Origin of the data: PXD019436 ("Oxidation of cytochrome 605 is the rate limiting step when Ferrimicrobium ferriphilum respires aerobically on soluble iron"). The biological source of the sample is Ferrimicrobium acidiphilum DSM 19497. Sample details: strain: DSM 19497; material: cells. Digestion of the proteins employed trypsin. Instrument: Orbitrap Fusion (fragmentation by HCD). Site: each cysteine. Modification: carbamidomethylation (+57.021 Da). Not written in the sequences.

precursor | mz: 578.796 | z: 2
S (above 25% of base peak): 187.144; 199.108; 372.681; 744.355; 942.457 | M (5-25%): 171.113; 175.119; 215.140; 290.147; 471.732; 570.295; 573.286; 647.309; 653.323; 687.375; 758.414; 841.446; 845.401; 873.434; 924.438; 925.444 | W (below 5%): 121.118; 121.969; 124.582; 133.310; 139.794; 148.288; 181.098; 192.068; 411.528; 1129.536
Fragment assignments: 171.113 internal PT-CO, 175.119 y(1), 181.098 internal PT-H2O, 187.144 a(2), 199.108 internal PT, 215.140 b(2), 290.147 y(2), 372.681 y(6)^2, 471.732 y(8)^2, 744.355 y(6), 845.401 y(7), 924.438 y(8)-H2O, 925.444 y(8)-H2O iso1, 942.457 y(8)
Best match: TLPTPELDDR 99%
Calculated monoisotopic mass: 1155.5772 Da; Share of listed intensity explained: 79%; Cleavages seen: 5 of 9; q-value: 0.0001; From protein: Baseplate J-like protein (FEAC_09190, A0A0D8FY67); Location: 2-11; Taxon: Ferrimicrobium acidiphilum; Order not shown by the fragments: T1-L2, P5-D8